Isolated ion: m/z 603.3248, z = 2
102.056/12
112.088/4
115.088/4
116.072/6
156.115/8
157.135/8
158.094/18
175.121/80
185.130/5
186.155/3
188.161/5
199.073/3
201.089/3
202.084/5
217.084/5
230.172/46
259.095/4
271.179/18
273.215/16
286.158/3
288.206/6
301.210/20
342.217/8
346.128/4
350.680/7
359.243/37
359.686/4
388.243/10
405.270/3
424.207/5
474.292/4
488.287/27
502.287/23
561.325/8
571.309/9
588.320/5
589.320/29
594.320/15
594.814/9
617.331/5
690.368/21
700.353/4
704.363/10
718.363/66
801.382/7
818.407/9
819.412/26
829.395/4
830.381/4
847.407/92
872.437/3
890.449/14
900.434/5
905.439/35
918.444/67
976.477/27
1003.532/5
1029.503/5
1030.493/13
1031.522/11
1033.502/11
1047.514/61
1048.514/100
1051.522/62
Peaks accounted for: 102.056 [imm E], 112.088 [imm R-NH3], 157.135 [AL-CO internal], 158.094 [y1-NH3], 175.121 [y1], 185.130 [AL internal], 199.073 [SE-H2O internal], 201.089 [EA internal], 202.084 [SN internal], 217.084 [SE internal], 230.172 [intact tag], 259.095 [EE internal], 271.179 [y2-NH3], 273.215 [a1], 288.206 [y2], 301.210 [b1], 342.217 [y3-NH3], 346.128 [SEE internal], 359.243 [y3], 388.243 [b2], 474.292 [a3], 488.287 [y4], 502.287 [b3], 561.325 [a4], 571.309 [b4-H2O], 589.320 [b4], 594.320 [p-H2O 2+], 594.814 [p-NH3 2+], 617.331 [y5], 690.368 [a5], 700.353 [b5-H2O], 704.363 [y6], 718.363 [b5], 801.382 [y7-NH3], 818.407 [y7], 819.412 [a6], 829.395 [b6-H2O], 830.381 [b6-NH3], 847.407 [b6], 890.449 [a7], 900.434 [b7-H2O], 905.439 [y8], 918.444 [b7], 1003.532 [a8], 1031.522 [b8]
Top candidate: [TMT6plex]-ASNSEEALR [0.99]
Elemental formula: C46[13C]4H85N14[15N]O19
Mass error: +8.3 ppm
Explained intensity: 71%
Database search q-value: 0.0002
Organism: Desulfitobacterium hafniense
Neutral mass: 1204.635 Da
Order not fixed by the main ion series: none

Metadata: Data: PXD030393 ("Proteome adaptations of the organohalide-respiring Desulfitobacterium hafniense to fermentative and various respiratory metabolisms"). This one is from Desulfitobacterium hafniense DCB-2. Sample conditions: strain: DCB-2; material: cells; extract: OFF-Gel peptide fraction; fraction: 02. The sample was digested using trypsin. Mass spectrometer Orbitrap Fusion Lumos, fragmentation HCD.